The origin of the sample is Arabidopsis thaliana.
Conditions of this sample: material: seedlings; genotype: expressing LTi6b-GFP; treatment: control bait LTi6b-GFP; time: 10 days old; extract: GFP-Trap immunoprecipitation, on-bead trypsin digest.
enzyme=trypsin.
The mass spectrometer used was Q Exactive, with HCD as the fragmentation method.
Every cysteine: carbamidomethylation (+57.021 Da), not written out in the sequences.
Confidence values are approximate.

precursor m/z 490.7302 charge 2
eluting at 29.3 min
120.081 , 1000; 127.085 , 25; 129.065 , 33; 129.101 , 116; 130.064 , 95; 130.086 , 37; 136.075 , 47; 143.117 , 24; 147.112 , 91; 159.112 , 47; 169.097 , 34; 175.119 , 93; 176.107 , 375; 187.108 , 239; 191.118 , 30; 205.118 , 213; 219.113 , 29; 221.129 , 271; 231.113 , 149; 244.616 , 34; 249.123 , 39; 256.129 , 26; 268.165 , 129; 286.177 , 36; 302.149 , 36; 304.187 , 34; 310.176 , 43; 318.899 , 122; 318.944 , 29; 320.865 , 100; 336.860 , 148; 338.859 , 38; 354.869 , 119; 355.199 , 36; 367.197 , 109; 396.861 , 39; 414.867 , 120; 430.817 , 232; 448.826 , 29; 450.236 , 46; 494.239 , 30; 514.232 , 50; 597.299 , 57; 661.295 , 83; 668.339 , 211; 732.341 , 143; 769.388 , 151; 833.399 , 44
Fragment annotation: 120.081 = imm. F, 129.101 = y1-H2O, 130.086 = y1-NH3, 136.075 = imm. Y, 147.112 = y1, 191.118 = internal AF-CO, 219.113 = internal AF, 221.129 = a2, 231.113 = b2-H2O, 249.123 = b2, 302.149 = b3-H2O, 310.176 = y2, 367.197 = y3, 450.236 = y4-CH4SO, 514.232 = y4, 597.299 = y5-CH4SO, 661.295 = y5, 668.339 = y6-CH4SO, 732.341 = y6, 769.388 = y7-CH4SO, 833.399 = y7
Hits:
  FTAFM(ox)GYK 0.99
Mods: oxidation on M5
Calculated mass: 979.4473 Da
Explained intensity: 53%
Order taken from the database: none